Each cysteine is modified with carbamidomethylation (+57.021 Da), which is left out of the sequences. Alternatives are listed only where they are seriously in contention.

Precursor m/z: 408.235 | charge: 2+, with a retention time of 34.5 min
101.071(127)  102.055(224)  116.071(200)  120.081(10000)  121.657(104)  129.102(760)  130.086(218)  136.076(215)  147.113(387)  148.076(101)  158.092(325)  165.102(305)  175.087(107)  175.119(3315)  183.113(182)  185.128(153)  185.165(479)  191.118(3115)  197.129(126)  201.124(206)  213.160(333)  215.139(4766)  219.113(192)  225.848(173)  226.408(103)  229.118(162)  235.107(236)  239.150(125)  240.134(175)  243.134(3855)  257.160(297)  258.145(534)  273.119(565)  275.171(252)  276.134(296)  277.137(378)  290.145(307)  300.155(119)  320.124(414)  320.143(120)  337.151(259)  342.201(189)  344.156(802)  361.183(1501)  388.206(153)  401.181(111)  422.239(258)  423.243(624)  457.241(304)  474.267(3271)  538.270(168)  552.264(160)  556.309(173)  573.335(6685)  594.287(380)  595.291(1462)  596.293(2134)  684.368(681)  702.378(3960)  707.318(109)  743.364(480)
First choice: IEVLADR, 0.99
Molecular formula: C35H62N10O12 | Calculated monoisotopic mass: 814.4549 Da | Explained intensity: 56% | Bond coverage: 6 of 6 | Residues whose order the peaks leave open: none
Peak annotations: [(102.055, "E immonium"), (158.092, "y1-17"), (175.119, "y1"), (185.128, "int(LA)"), (185.165, "int(VL-28)"), (201.124, "int(EV-28)"), (213.160, "int(VL)"), (215.139, "a2"), (229.118, "int(EV)"), (243.134, "b2"), (273.119, "y2-17"), (290.145, "y2"), (300.155, "int(LAD)"), (342.201, "b3"), (344.156, "y3-17"), (361.183, "y3"), (457.241, "y4-17"), (474.267, "y4"), (556.309, "y5-17"), (573.335, "y5"), (684.368, "y6-18"), (702.378, "y6")]

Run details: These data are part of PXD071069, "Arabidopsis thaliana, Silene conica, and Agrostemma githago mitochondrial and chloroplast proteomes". Sample details: organism: Arabidopsis thaliana; strain: Col-0; material: purified chloroplasts from rosette leaves; time: about 9 weeks after sowing; medium: potting mix, short day (10 h light); extract: PreOmics iST lysis, S-trap tryptic digest. Proteins were proteolysed with trypsin. Mass spectrometer: Q Exactive HF. Fragmentation method: HCD.